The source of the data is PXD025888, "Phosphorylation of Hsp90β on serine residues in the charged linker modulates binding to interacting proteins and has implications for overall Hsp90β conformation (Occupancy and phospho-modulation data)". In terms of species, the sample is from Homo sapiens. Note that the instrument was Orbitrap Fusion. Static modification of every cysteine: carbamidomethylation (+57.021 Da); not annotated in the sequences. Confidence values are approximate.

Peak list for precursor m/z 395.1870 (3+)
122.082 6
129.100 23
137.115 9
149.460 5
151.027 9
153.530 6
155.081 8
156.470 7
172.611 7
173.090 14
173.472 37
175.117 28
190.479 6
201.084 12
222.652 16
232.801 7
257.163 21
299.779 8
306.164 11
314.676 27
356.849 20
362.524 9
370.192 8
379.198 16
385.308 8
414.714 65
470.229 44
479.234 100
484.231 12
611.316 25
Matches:
1. KEAEDS(ph)LRR (high, 99%)
Modified residues: phosphorylation on S6
Mass error: -0.2 ppm
Backbone bonds with an ion: 3 of 8
Protein match: Asparagine--tRNA ligase, cytoplasmic (NARS1, O43776)
Location: 83-91
Taxon: Homo sapiens
Measured neutral mass: 1182.539 Da
Order not shown by the fragments: K1-D5, L7-R8
Identified fragments:
- internal EA-CO, 173.090
- y_1, 175.117
- internal EA, 201.084
- y_3++, 222.652
- y_4-H3PO4++, 257.163
- y_4++, 306.164
- y_5-H3PO4++, 314.676
- parent-H3PO4+++, 362.524
- y_6-H3PO4++, 379.198
- y_7-H3PO4++, 414.714
- y_8-H3PO4++, 479.234
- y_4, 611.316